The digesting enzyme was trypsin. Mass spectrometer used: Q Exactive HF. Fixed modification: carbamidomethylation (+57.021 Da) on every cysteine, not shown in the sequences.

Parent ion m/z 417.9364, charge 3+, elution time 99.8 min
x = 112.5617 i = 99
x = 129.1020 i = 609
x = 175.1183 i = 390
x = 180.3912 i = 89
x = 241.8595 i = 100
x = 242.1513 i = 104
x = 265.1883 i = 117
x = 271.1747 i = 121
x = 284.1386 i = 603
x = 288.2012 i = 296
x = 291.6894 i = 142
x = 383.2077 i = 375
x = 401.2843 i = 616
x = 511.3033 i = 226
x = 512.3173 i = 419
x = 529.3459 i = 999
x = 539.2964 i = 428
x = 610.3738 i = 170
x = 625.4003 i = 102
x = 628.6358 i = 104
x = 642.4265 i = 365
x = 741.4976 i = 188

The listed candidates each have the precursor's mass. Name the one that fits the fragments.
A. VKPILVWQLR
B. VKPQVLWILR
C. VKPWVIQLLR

Choose C, VKPWVIQLLR. Per candidate, the matched b and y ions number 2 for A, 3 for B and 8 for C.

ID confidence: 0.98
Ion assignments:
y1: 175.1183
y2: 288.2012
y3: 401.2843
y4: 529.3459
y5: 642.4265
y6: 741.4976
b4: 511.3033
b5: 610.3738
y2-NH3: 271.1747
y4-NH3: 512.3173
y5-NH3: 625.4003
int. IQ: 242.1513
int. PW: 284.1386
int. PWV: 383.2077